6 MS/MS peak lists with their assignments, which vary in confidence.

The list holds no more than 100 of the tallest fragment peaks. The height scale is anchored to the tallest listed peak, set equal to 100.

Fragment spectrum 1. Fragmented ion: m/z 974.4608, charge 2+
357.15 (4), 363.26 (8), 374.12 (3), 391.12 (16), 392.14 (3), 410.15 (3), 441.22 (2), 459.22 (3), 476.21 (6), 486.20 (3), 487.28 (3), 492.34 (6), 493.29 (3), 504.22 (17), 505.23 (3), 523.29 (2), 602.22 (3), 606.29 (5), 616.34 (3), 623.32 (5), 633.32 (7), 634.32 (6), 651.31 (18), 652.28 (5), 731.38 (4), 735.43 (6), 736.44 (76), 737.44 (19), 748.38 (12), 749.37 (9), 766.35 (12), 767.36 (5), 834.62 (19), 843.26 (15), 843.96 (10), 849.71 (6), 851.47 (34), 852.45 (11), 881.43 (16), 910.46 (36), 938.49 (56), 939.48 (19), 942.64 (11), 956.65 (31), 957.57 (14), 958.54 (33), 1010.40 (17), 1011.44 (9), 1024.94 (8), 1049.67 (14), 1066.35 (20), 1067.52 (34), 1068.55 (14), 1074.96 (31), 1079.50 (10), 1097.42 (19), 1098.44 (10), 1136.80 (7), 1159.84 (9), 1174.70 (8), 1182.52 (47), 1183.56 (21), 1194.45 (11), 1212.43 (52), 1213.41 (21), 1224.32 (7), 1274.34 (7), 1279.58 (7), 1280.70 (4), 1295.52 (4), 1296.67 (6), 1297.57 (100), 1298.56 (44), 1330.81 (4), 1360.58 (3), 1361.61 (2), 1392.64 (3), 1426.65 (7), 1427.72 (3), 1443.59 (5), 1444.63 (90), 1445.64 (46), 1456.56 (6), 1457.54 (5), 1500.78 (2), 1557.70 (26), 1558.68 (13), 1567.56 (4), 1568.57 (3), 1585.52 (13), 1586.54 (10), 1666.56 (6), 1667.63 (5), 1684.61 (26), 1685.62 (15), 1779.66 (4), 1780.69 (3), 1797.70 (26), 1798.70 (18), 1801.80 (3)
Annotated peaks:
391.12  y3
651.31  y5
851.47  y7
938.49  y8
939.48  b9
1010.40  b10
1097.42  b11
1297.57  b13
1557.70  b15
843.96  b16^2
1801.80  b17
374.12  y3-NH3
633.32  y5-H2O
1079.50  b11-H2O
1279.58  b13-H2O
1392.64  b14-H2O
616.34  a6
392.14  y3+i
652.28  y5+i
852.45  y7+i
1011.44  b10+i
1098.44  b11+i
1280.70  b13-H2O+i
1298.56  b13+i
1558.68  b15+i
Peptide: GSEAWIHSAASSLIM[+15.9949]EDK (likely, 80%); alternatively another sequence or form (unlikely, 20%)

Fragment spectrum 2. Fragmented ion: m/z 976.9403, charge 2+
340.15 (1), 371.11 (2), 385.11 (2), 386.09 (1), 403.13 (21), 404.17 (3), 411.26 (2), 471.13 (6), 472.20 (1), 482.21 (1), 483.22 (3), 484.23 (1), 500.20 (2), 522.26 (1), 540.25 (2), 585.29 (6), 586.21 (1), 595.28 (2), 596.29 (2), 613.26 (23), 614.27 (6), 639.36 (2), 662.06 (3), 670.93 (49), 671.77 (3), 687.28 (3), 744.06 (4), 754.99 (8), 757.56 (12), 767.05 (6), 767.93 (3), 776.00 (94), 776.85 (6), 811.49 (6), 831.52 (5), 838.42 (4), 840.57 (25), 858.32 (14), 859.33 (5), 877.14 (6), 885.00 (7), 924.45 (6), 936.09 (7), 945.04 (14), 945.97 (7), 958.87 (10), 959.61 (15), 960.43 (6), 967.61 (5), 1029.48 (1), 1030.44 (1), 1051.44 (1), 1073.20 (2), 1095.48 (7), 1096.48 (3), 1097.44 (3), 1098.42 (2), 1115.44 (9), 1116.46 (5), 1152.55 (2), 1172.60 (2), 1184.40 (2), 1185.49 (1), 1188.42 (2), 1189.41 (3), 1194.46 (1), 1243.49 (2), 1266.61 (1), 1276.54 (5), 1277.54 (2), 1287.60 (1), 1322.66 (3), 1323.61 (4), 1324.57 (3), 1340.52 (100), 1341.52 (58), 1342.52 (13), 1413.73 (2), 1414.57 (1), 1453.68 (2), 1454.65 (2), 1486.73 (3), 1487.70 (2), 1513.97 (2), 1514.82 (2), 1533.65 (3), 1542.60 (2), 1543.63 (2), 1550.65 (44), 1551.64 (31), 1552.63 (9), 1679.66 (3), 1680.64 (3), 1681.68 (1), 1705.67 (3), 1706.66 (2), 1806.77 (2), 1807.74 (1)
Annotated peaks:
411.26  y3
540.25  y4
687.28  y5
858.32  y7
1115.44  y9
1340.52  y11
670.93  y11^2
1550.65  y13
776.00  y13^2
1679.66  y14
840.57  y14^2
403.13  b3
500.20  b4
613.26  b5
838.42  b7
1095.48  b9
1542.60  b13
1705.67  b14
1806.77  b15
1322.66  y11-H2O
1323.61  y11-NH3
1533.65  y13-NH3
595.28  b5-H2O
585.29  a5
404.17  b3+i
614.27  b5+i
859.33  y7+i
1096.48  b9+i
1116.46  y9+i
1324.57  y11-NH3+i
1341.52  y11+i
1543.63  b13+i
1551.64  y13+i
1680.64  y14+i
1706.66  b14+i
1807.74  b15+i
Peptide: C[+57.0215]LEPLPQEQGNM[+15.9949]EYTK (confident, 99%)

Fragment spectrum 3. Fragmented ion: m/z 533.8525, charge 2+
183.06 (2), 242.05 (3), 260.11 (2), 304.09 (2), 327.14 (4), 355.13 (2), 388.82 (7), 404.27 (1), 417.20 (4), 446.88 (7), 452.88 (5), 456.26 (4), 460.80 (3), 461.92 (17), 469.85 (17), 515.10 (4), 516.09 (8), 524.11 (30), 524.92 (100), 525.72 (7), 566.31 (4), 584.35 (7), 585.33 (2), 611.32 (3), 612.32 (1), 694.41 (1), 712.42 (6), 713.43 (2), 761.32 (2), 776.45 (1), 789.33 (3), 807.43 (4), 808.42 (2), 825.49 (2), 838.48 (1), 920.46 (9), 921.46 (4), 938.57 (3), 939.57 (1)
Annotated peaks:
260.11  y2
456.26  y4
584.35  y5
712.42  y6
461.92  y8^2
242.05  b3
355.13  b4
611.32  b6
807.43  b8
920.46  b9
566.31  y5-H2O
327.14  a4
524.92  precursor-H2O^2
585.33  y5+i
612.32  b6+i
713.43  y6+i
921.46  b9+i
Peptide: SGPIKKPVLK (confident, 99%)

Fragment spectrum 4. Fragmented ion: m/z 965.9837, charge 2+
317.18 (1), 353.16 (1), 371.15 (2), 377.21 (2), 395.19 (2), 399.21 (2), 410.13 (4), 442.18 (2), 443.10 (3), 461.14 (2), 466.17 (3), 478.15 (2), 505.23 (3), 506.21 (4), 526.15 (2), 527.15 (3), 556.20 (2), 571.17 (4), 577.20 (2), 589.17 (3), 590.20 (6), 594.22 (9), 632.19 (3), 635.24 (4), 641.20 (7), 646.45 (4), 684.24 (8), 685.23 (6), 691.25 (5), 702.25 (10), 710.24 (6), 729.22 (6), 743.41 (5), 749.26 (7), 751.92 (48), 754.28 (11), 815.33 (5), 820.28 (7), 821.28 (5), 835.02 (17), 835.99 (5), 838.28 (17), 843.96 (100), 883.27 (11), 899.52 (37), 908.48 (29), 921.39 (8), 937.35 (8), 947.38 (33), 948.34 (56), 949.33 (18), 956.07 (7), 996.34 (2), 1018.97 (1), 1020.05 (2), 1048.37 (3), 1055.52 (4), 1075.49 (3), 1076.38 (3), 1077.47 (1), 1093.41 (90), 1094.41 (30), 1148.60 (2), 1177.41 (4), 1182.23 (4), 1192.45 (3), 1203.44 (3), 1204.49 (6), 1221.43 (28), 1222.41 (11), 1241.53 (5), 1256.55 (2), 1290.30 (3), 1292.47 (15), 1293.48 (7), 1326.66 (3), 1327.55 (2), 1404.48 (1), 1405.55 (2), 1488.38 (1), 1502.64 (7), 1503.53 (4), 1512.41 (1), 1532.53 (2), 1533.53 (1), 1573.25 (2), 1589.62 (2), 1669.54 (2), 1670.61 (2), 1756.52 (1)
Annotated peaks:
399.21  y3
527.15  y4
641.20  y5
754.28  y6
883.27  y7
996.34  y8
1093.41  y9
1221.43  y10
1292.47  y11
1502.64  y13
751.92  y13^2
843.96  y15^2
908.48  y16^2
710.24  b7
838.28  b8
1048.37  b10
1177.41  b11
1075.49  y9-H2O
1076.38  y9-NH3
1203.44  y10-H2O
1204.49  y10-NH3
899.52  y16-H2O^2
820.28  b8-H2O
1077.47  y9-NH3+i
1094.41  y9+i
1222.41  y10+i
1293.48  y11+i
1503.53  y13+i
Peptide: DEPSPLAQPLELNQHSR (confident, 99%)

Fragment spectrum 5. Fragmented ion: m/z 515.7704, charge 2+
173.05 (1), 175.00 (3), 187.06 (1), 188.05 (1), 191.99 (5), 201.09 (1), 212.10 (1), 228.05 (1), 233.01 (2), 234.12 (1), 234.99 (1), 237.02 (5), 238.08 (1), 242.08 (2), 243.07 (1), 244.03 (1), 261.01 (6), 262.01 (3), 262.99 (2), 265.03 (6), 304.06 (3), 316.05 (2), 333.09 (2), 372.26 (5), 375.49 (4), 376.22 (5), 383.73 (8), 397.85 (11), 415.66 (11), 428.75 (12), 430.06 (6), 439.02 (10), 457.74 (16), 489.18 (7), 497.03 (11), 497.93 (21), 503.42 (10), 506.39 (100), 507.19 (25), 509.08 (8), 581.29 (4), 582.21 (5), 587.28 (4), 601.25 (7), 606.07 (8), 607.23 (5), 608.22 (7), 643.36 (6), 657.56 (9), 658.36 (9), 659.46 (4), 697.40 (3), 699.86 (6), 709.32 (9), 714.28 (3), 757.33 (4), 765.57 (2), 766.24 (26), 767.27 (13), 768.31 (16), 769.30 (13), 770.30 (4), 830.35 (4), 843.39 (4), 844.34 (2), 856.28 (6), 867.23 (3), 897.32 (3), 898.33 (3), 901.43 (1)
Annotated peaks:
175.00  y1
333.09  y3
697.40  y7
601.25  b6
856.28  b9
506.39  precursor-H2O^2
Peptide: EGFLGPPASR (likely, 70%); alternatively another sequence or form (unlikely, 30%)

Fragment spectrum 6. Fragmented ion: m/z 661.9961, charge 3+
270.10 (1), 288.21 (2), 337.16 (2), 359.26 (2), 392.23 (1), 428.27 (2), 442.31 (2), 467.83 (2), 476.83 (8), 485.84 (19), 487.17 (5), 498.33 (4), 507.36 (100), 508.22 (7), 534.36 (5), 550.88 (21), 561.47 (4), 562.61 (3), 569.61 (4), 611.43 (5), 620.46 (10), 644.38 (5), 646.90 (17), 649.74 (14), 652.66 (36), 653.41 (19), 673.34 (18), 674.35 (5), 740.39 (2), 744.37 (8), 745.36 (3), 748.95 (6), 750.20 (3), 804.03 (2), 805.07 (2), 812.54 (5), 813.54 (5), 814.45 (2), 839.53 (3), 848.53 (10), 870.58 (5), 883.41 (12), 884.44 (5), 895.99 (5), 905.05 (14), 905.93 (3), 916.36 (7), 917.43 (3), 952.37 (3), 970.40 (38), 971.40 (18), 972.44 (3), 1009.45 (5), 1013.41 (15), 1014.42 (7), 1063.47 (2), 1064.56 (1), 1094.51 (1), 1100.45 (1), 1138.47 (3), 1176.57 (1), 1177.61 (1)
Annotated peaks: no ion series assigned
Peptide: unassigned

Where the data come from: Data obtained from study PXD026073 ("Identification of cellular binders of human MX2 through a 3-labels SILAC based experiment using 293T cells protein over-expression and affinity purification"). The sample analysed here came from Homo sapiens. Peptides were generated by digestion with trypsin. MS/MS acquired on LTQ Orbitrap Velos. The fragment scans are low resolution (about ±0.5 m/z).